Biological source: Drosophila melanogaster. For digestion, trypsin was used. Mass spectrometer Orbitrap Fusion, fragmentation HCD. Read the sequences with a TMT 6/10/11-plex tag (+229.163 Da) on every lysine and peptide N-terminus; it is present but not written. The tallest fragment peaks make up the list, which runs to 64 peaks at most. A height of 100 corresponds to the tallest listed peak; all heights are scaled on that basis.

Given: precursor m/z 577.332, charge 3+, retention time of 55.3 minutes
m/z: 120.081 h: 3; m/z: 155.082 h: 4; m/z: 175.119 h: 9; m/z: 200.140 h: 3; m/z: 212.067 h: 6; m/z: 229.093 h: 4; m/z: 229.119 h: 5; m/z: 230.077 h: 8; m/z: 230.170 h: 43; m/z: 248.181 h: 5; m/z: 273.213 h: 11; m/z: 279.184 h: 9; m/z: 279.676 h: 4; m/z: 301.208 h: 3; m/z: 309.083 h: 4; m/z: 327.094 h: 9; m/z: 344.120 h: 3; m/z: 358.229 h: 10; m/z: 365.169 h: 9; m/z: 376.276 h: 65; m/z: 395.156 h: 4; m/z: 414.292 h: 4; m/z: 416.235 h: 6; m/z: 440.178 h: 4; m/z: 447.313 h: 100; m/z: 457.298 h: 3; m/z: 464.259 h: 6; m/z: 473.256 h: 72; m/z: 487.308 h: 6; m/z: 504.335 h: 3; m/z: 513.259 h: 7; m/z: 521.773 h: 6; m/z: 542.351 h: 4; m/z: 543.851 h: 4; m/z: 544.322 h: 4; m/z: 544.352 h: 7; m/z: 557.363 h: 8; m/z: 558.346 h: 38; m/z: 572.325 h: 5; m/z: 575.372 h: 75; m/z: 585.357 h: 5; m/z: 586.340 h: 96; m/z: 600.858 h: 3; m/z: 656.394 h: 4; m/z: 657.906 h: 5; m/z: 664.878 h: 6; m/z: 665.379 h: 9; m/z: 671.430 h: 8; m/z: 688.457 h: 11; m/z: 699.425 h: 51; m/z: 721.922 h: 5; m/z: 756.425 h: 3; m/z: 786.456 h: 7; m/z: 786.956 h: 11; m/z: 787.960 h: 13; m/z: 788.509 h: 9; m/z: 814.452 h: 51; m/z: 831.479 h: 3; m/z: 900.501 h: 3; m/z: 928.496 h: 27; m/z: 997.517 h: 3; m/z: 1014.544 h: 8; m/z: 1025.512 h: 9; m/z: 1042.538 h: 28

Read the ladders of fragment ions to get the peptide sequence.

In neutral form, the 3+ precursor at m/z 577.332 has a mass of 1728.974 Da.

y ions: C-terminus first, starting mass water plus a proton (19.018):
y1 376.276: +357.258 = K(+229.16)
y2 447.313: +71.037 = A
y3 575.372: +128.059 = Q
y4 688.457: +113.085 = L/I
From the last y ion to the intact peptide (MH+): 1041.52 = unidentified residues

Here is the b series, read from the N-terminus and starting from a proton (1.007):
b1 358.229: +357.222 = Q with the terminal +229.16
b2 473.256: +115.027 = D
b3 586.340: +113.084 = L/I
b4 699.425: +113.085 = L/I
b5 814.452: +115.027 = D
b6 928.496: +114.044 = N
b7 1042.538: +114.042 = N

Match: QDLIDNNLQAK, calculated mass 1728.978 Da. Note that the steps do not separate L from I.

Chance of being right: 0.99
Fragment assignments:
376.276 y1
447.313 y2
575.372 y3
688.457 y4
358.229 b1
473.256 b2
586.340 b3
699.425 b4
814.452 b5
928.496 b6
1042.538 b7
557.363 y3-H2O
279.676 y3-NH3++
671.430 y4-NH3
1014.544 y7-NH3
1025.512 b7-NH3
558.346 a3
786.456 a5
900.501 a6
229.093 internal NN
229.119 internal DL
230.077 internal DN
344.120 internal DNN
230.170 intact tag